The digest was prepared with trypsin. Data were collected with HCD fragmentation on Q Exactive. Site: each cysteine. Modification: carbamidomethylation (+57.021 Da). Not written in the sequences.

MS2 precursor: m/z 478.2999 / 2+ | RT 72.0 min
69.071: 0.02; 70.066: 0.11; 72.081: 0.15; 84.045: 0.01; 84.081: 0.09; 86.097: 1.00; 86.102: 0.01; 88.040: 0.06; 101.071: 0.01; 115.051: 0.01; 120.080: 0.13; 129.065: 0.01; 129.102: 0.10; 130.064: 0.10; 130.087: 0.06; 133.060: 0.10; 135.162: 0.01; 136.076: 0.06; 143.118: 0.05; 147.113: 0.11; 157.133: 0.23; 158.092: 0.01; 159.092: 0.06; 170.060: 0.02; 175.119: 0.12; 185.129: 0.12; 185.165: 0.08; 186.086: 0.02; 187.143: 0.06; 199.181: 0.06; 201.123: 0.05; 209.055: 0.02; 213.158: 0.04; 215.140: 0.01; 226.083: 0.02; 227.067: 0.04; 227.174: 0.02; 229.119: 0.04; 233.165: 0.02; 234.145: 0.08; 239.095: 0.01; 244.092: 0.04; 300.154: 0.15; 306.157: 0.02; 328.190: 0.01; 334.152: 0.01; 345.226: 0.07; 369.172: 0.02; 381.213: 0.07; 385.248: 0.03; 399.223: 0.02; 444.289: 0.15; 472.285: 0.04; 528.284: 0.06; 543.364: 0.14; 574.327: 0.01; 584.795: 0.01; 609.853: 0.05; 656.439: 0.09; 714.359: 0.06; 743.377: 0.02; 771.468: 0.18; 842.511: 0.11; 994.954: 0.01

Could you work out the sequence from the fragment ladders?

Given a precursor m/z of 478.2999 and a charge of 2+, the neutral mass equals 954.585 Da.

We read the y series from the C-terminus, starting from water plus a proton (19.018):
y1 175.119: +156.101 = R
y3 345.226: +170.107 = perhaps A + V, or G + L/I (order unknown)
y4 444.289: +99.063 = V
y5 543.364: +99.075 = V
y6 656.439: +113.075 = L/I
y7 771.468: +115.029 = D
y8 842.511: +71.043 = A
Going from the last y ion to the whole peptide (MH+): 113.08 = L/I

The b series goes from the N-terminus, and its starting value is a proton (1.007):
b2 185.129: +184.122 = perhaps A + L/I (order unknown)
b3 300.154: +115.025 = D

Reading, N- to C-terminus: LADLVV[170.107 Da]R (unresolved stretches are given as masses). L = Leu or Ile.

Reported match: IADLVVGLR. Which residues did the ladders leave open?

170.107: GL, 170.106 by calculation
Peptide mass: 954.586 Da (calculated).

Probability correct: 99%
Identified fragments: 86.10 (L/I immonium) | 157.13 (a2) | 771.47 (y7) | 72.08 (V immonium) | 300.15 (b3) | 444.29 (y4) | 543.36 (y5) | 175.12 (y1) | 185.13 (b2) | 842.51 (y8) | 656.44 (y6) | 345.23 (y3) | 88.04 (D immonium) | 201.12 (internal DL-CO) | 229.12 (internal DL) | 399.22 (internal ADLV) | 328.19 (internal DLV) | 158.09 (y1-NH3)